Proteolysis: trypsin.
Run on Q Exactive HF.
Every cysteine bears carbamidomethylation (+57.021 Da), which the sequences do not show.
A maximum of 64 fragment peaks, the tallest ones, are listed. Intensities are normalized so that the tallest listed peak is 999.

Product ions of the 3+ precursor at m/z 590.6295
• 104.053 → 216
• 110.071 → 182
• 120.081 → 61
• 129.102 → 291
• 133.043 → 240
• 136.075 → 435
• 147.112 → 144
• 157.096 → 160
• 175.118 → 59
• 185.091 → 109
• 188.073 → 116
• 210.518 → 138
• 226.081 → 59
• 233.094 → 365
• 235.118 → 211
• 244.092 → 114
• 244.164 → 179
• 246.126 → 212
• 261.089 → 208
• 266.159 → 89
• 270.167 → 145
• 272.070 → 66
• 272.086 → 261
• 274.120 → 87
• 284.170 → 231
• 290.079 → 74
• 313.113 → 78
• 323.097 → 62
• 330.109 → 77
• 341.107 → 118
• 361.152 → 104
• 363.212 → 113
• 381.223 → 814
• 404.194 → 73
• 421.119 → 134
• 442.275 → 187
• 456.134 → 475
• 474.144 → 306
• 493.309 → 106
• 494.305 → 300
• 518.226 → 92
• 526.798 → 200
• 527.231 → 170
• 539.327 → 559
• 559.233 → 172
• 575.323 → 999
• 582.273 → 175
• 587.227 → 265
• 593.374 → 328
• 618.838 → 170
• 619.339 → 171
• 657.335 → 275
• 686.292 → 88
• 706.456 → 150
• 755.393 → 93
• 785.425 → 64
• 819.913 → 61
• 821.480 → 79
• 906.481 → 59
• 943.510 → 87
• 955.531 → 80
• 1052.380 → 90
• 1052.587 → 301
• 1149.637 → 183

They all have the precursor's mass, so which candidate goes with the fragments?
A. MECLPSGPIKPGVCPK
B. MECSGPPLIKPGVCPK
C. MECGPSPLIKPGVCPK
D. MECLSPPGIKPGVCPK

Option D, MECLSPPGIKPGVCPK. For the b and y ions, the match counts are 12 for A, 9 for B, 9 for C and 15 for D.

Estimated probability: 99%
Fragment matches: y1 at 147.112, y2 at 244.164, y3 at 404.194, y6 at 657.335, y7 at 785.425, y9 at 955.531, y10 at 1052.587, y10^2 at 526.798, y11 at 1149.637, y11^2 at 575.323, y12^2 at 618.838, y14^2 at 755.393, y15^2 at 819.913, b2 at 261.089, b3 at 421.119, y1-H2O at 129.102, a2 at 233.094, CLS internal at 361.152, PPGIK internal at 493.309, immonium M at 104.053, immonium C(cam) at 133.043, y12^2 isotope at 619.339